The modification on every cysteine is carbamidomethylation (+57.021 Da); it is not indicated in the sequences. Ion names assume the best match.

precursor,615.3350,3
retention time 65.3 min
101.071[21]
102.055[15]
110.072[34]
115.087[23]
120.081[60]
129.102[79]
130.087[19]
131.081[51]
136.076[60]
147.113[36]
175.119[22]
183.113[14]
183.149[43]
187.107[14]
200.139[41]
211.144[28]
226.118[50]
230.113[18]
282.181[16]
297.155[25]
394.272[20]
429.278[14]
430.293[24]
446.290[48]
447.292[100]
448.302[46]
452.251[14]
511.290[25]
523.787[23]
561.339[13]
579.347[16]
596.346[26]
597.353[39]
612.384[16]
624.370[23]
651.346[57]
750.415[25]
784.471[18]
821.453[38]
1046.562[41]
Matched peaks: Imm-Q 101.071 | y1-H2O 129.102 | y1-NH3 130.087 | Imm-Y 136.076 | y1 147.113 | y2-H2O 200.139 | internal PLA 282.181 | internal PQA 297.155 | y4 452.251 | internal PLATQ 511.290 | y11 2+ 523.787 | internal PLATQI 624.370 | y7 651.346 | y8 750.415 | y9 821.453 | y11 1046.562
Plausible peptides:
* SSPLATQIPQAVGAAYAAK (90%)
Molecular formula: C82H134N22O26; Error: -0.4 ppm; Explained intensity: 42%; Protein's organism: Homo sapiens; Neutral mass: 1842.983 Da; Residues whose order the peaks leave open: S1-I8, P9-Q10, G13-A15, Y16-A18

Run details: Sample: Homo sapiens. Sample details: material: liver tissue; method: LC-MS/MS, Q Exactive HF. Fragmentation mode: HCD.